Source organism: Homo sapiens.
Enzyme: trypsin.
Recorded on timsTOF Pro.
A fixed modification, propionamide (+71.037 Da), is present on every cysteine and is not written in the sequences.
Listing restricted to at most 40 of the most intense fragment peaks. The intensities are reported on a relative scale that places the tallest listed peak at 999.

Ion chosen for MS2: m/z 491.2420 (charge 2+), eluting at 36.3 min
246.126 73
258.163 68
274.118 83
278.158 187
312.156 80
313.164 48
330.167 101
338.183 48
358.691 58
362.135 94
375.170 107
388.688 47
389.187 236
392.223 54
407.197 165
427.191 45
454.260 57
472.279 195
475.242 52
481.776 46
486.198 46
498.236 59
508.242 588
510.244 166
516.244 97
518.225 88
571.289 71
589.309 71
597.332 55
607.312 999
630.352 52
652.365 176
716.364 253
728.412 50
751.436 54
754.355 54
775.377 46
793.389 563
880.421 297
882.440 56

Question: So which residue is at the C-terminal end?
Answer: It is lysine (K).

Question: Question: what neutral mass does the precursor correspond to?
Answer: Multiplying (m/z − 1.00728) by 2 gives a neutral mass of 980.469 Da.

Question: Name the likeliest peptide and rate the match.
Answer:
1) TSWVTEMK - 0.99

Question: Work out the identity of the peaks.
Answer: 246.126 is int SW-28 | 274.118 is int SW | 278.158 is y_2 | 312.156 is int VTE-18 | 330.167 is int VTE | 362.135 is int TEM | 375.170 is b_3 | 388.688 is y_6-17^2 | 389.187 is y_3-18 | 407.197 is y_3 | 508.242 is y_4 | 516.244 is int WVTE | 589.309 is y_5-18 | 607.312 is y_5 | 775.377 is y_6-18 | 793.389 is y_6 | 880.421 is y_7

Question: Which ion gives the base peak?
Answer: m/z 607.312 is labelled y_5, which refers to the last 5 residues (VTEMK), charge 1+.

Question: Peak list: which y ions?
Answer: y2, y3, y4, y5, y6 and y7.

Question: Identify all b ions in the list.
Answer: b3.